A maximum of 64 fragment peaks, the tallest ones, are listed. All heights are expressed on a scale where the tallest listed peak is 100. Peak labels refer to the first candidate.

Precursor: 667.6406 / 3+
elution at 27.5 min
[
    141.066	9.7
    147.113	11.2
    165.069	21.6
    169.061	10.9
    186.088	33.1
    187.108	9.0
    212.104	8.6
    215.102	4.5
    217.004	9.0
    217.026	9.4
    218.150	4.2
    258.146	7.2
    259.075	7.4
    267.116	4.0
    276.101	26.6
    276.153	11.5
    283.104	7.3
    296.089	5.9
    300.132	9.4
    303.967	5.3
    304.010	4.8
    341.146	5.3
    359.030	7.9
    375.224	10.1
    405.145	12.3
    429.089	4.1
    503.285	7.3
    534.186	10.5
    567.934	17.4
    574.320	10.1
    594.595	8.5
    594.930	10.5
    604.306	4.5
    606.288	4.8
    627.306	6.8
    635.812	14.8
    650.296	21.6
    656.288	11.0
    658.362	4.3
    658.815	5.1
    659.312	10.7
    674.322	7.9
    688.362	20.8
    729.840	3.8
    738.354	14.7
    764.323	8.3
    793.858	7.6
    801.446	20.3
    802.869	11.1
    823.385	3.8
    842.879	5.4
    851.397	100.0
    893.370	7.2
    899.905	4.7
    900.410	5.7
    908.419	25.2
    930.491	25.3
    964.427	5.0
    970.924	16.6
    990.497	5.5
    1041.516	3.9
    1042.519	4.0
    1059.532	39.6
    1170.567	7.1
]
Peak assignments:
m/z 147.113: y1
m/z 218.150: y2
m/z 764.323: y6
m/z 893.370: y7
m/z 674.322: y11(2+)
m/z 738.354: y12(2+)
m/z 802.869: y13(2+)
m/z 851.397: y14(2+)
m/z 567.934: y14(3+)
m/z 908.419: y15(2+)
m/z 186.088: b2
m/z 300.132: b3
m/z 729.840: y12-NH3(2+)
m/z 793.858: y13-H2O(2+)
m/z 842.879: y14-NH3(2+)
m/z 899.905: y15-NH3(2+)
m/z 169.061: b2-NH3
m/z 283.104: b3-NH3
m/z 341.146: NPE internal
m/z 900.410: y15-NH3(2+) isotope
Assignment: ANNPEQNRLAEC(+57.02)EEQAK
Confidence in the match: secure
Also possible: nothing close
Mods: carbamidomethylation on C12
Calculated mass: 1999.9018 Da
Mass error: -0.9 ppm
Matched intensity: 39%
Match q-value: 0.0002
Protein match: Staphylococcal nuclease domain-containing protein 1 (SND1, Q863B3)
Location: 141-157
Precursor neutral mass: 1999.900 Da

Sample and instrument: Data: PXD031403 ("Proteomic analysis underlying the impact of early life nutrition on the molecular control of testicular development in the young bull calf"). The analysed material came from Bos taurus. Sample details: material: testes parenchyma. Digest: trypsin. The measurements used Q Exactive as the mass spectrometer and HCD for fragmentation.